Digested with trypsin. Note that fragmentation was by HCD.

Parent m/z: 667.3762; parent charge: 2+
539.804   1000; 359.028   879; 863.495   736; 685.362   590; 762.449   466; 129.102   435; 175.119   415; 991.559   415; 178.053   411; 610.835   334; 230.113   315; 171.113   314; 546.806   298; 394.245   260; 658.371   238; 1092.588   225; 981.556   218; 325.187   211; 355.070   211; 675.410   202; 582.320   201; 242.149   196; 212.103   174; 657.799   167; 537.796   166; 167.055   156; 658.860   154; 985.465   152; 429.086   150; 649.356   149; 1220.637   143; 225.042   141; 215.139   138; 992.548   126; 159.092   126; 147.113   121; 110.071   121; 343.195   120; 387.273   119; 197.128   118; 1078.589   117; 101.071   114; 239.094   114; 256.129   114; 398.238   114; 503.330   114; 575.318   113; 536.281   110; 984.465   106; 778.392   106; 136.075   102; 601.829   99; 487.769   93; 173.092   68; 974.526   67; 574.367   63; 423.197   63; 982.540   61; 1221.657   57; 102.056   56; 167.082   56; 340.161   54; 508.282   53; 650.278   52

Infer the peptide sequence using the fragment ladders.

The precursor appears at m/z 667.3762 with charge 2+; its neutral mass is 1332.738 Da.

Here is the y series, read from the C-terminus and starting from water plus a proton (19.018):
y1 175.119: +156.101 = R
y ion 503.330: +328.211 = a gap (residues unknown)
y ion 574.367: +71.037 = A
y ion 675.410: +101.043 = T
y ion 762.449: +87.039 = S
y ion 863.495: +101.046 = T
y ion 991.559: +128.064 = Q
y ion 1092.588: +101.029 = T
y ion 1220.637: +128.049 = a gap that could be Q, or A + G
MH+ exceeds the last y ion by 113.11, corresponding to L/I

b series, N-terminal end first, starting from the mass of a proton (1.007):
b2 171.113: +170.106 = a gap that could be A + V, or G + L/I
b3 242.149: +71.036 = A
b4 343.195: +101.046 = T

Joining the ladders at b 171.113 and y 1220.637: 57.00 = G

Reading, N- to C-terminus: LGATQTSTA<328.211>R (unresolved stretches are given as masses). Read L as L or I.

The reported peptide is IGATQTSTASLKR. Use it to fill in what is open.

Gap 328.211 -> SLK (328.211)
Its calculated mass is 1332.736 Da, and the precursor gives 1332.738.

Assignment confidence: confident, 99%
Identified fragments:
101.071	immonium Q
171.113	b2
175.119	y1
212.103	internal GAT-H2O
230.113	internal GAT
242.149	b3
325.187	b4-H2O
343.195	b4
487.769	y9-NH3 2+
503.330	y4
537.796	y10-H2O 2+
546.806	y10 2+
574.367	y5
582.320	y11 2+
601.829	y12-H2O 2+
610.835	y12 2+
658.371	p-H2O 2+
658.860	p-NH3 2+
675.410	y6
762.449	y7
863.495	y8
974.526	y9-NH3
991.559	y9
1092.588	y10
1220.637	y12